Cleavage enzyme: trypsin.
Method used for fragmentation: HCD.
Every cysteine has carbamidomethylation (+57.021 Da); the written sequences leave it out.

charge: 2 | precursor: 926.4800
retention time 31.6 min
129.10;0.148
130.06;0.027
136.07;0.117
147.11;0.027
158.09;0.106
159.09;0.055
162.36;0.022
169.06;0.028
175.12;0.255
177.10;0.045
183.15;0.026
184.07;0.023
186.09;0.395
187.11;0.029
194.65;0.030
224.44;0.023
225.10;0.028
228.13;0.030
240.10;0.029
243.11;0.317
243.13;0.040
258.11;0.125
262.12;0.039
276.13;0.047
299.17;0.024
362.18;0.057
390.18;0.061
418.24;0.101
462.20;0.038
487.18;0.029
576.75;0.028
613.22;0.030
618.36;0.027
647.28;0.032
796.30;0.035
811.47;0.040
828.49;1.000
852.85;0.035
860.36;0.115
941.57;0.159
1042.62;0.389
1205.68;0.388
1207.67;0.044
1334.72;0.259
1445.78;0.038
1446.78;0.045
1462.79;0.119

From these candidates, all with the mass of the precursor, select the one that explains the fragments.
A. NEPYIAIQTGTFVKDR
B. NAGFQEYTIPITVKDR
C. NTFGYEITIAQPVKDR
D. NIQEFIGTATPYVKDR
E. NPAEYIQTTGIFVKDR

NAGFQEYTIPITVKDR, labeled B. How many b and y ions does each candidate match? 2 for A, 13 for B, 2 for C, 3 for D and 2 for E.

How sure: confident
Ions assigned: 136.07 Y immonium, 158.09 a2, 169.06 b2-NH3, 175.12 y1, 186.09 b2, 225.10 b3-H2O, 240.10 QE-H2O internal, 243.11 b3, 258.11 QE internal, 276.13 FQ internal, 362.18 a4, 390.18 b4, 418.24 y3, 462.20 GFQE internal, 618.36 y5, 647.28 b6, 811.47 y7-NH3, 828.49 y7, 941.57 y8, 1042.62 y9, 1205.68 y10, 1334.72 y11, 1445.78 y12-NH3, 1446.78 y12-NH3 isotope, 1462.79 y12